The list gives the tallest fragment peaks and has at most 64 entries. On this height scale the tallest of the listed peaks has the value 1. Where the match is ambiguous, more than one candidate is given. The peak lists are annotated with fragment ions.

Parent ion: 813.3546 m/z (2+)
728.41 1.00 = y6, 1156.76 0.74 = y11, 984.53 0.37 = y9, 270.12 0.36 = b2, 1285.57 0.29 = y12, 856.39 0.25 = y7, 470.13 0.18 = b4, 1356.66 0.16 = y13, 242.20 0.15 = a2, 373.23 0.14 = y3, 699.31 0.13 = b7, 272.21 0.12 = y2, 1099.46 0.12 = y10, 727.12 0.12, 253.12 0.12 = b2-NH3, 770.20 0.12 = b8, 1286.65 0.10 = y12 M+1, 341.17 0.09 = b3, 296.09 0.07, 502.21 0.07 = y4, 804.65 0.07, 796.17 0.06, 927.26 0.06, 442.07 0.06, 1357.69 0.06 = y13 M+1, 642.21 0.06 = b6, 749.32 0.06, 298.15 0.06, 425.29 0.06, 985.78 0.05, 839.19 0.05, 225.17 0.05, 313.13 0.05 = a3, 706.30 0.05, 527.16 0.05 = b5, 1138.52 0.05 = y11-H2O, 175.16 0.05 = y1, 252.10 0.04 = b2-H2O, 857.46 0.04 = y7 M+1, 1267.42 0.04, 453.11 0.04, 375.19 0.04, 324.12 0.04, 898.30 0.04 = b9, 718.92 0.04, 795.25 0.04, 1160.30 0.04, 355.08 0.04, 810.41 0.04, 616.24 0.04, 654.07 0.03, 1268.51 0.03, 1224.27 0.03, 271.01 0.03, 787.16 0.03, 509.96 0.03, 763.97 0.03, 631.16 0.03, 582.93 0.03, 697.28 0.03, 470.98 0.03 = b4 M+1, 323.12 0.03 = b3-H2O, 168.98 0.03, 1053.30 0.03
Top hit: (+57.02)-DPAEGDGAQPEETPR (low); D(+57.02)PAEGDGAQPEETPR (very low)
Localization is not certain.
Protein match: Neutral alpha-glucosidase AB (GANAB, Q14697) | Protein positions: 192-206 | Organism: Homo sapiens | Observed mass: 1624.695 Da

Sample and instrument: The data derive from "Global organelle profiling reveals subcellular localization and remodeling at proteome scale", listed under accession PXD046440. Species in the dataset: Homo sapiens and Human coronavirus OC43. The sample: strain: HEK293; material: cells. Peptides were generated by digestion with trypsin. Acquisition: HCD on Orbitrap Fusion Lumos. Fragment masses are of low resolution, good to about 0.5 m/z.